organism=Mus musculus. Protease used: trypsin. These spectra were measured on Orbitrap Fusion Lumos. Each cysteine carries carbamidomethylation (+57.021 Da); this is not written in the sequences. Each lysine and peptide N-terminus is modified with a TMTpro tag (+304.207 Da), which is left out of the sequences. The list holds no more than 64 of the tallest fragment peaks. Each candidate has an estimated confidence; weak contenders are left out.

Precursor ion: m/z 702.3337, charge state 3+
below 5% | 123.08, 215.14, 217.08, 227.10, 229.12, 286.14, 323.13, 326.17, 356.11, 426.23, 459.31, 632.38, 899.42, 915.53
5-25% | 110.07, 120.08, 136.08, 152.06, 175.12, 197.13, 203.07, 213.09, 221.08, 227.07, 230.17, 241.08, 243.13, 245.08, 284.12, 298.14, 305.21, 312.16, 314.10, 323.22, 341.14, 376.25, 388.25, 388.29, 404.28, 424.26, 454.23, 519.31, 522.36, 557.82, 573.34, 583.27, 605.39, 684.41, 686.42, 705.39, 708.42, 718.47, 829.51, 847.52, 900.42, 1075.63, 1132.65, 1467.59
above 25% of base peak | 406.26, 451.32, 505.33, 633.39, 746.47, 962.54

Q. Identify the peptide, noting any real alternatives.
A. TVQLTDLGVS(+79.97)DLEEDS, 98%

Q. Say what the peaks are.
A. 221.08 y2 +DS, 406.26 b1 +T, 505.33 b2 +V, 633.39 b3 +Q, 746.47 b4 +L, 847.52 b5 +T, 962.54 b6 +D, 1075.63 b7 +L, 1132.65 b8 +G, 203.07 y2-18, 829.51 b5-18, 605.39 a3, 718.47 a4, 197.13 internal-LT-18, 215.14 internal-LT, 217.08 internal-TD, 227.07 internal-ED-18, 229.12 internal-DL, 243.13 internal-LE, 245.08 internal-ED, 286.14 internal-DLG, 305.21 whole tag